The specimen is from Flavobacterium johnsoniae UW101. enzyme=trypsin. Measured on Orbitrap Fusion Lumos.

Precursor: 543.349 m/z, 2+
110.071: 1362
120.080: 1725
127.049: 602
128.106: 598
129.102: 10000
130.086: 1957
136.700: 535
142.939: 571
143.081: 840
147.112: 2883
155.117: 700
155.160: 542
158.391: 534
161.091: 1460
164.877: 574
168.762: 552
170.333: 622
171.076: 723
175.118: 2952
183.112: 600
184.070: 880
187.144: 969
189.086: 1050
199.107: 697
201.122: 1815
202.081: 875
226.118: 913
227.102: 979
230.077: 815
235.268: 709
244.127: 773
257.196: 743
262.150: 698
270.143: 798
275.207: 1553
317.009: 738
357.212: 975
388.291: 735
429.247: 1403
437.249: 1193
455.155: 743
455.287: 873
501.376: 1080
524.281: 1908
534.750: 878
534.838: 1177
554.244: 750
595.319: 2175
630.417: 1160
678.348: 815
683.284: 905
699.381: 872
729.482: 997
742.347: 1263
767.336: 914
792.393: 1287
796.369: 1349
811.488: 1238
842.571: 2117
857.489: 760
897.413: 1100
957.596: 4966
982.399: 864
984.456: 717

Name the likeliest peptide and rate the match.
KDLVEIIKK (prob. 99%)

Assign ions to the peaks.
ion	m/z
y1	147.112
y2	275.207
y3	388.291
y4	501.376
y5	630.417
y6	729.482
y7	842.571
y8	957.596
b2	244.127
b3	357.212
b7	811.488
y1-H2O	129.102
y1-NH3	130.086
y2-H2O	257.196
b2-H2O	226.118
b2-NH3	227.102
precursor-NH3++	534.838
int(LVEI)	455.287
Probable second peptide in the scan: TSTLEDYEK (2+), giving b2 189.086, y4 554.244, y5 683.284, y6 796.369, y7 897.413